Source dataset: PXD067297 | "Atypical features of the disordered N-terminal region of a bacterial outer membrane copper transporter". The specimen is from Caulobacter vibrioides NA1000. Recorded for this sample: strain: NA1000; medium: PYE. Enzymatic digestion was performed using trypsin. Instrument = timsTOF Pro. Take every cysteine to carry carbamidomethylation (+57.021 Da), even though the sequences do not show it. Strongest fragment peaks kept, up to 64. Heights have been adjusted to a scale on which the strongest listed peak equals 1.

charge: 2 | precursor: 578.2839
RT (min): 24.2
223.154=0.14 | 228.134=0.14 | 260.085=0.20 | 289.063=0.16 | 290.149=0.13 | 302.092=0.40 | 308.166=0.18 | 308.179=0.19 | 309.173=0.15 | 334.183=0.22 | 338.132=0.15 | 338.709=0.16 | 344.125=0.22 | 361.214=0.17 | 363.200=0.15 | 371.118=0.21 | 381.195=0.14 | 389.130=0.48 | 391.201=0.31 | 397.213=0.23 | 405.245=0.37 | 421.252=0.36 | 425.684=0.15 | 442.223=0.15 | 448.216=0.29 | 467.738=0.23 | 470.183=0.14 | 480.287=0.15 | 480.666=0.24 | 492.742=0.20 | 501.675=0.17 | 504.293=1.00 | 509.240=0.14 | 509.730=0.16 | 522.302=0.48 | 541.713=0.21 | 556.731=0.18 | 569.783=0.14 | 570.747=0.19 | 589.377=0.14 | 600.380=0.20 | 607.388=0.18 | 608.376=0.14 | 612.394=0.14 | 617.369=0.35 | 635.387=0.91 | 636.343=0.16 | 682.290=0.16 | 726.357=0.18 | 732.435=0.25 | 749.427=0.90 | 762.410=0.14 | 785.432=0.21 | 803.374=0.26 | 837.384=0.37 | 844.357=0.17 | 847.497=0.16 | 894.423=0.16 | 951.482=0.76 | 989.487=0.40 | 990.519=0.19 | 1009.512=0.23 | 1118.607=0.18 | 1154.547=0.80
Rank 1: IGHLTINSDGE (prob. 99%)
Molecular formula: C48H78N14O19 | Cleavages seen: 6 of 10 | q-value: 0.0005 | Protein's organism: Caulobacter vibrioides | Neutral mass: 1154.553 Da
Matched peaks: b5-H2O = 504.293, b6 = 635.387, b7 = 749.427, b9 = 951.482, y4-H2O = 389.130, b5 = 522.302, y3-H2O = 302.092, b4 = 421.252, b6-H2O = 617.369, b9-NH3 2+ = 467.738, SDG internal = 260.085, b3 = 308.166, a6 = 607.388